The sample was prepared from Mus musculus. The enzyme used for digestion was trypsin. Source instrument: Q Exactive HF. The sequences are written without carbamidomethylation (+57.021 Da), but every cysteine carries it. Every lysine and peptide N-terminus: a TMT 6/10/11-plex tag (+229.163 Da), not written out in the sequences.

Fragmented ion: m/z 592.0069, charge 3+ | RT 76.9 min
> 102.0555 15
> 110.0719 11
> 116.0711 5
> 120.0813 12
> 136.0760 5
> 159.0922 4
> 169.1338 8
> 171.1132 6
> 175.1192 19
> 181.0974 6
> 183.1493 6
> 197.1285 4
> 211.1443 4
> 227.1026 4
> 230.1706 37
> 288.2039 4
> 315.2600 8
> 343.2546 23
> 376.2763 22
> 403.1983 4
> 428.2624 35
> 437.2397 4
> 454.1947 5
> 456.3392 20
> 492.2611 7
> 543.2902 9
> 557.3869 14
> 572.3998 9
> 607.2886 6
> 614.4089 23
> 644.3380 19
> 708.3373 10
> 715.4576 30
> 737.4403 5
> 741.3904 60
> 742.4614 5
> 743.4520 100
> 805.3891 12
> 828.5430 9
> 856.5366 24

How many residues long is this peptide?
Number of residues: 14.

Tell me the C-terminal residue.
The residue is arginine (R).

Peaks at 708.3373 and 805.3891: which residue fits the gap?
Delta = 97.0518; match: proline (P) (residue mass 97.0528).

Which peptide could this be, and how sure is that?
1. LLTGELLPTDGM(ox)IR [0.99]

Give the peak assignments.
y1 175.1192; y2 288.2039; y4 492.2611; y5 607.2886; y6 708.3373; y7 805.3891; y7^2 403.1983; b1 343.2546; b2 456.3392; b3 557.3869; b4 614.4089; b5 743.4520; b6 856.5366; y4-64 428.2624; y5-64 543.2902; y6-64 644.3380; y7-64 741.3904; a1 315.2600; a5 715.4576; a6 828.5430; internal-LP-28 183.1493; internal-LP 211.1443; immonium E 102.0555; whole tag 230.1706

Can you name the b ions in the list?
b1, b2, b3, b4, b5 and b6.

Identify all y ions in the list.
y1, y2, y4, y5, y6 and y7.

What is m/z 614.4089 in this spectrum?
For m/z 614.4089, the assignment is b4: the first 4 residues (LLTG), charge 1+.

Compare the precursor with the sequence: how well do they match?
The error is +4.5 ppm relative to the theoretical m/z of 592.0042.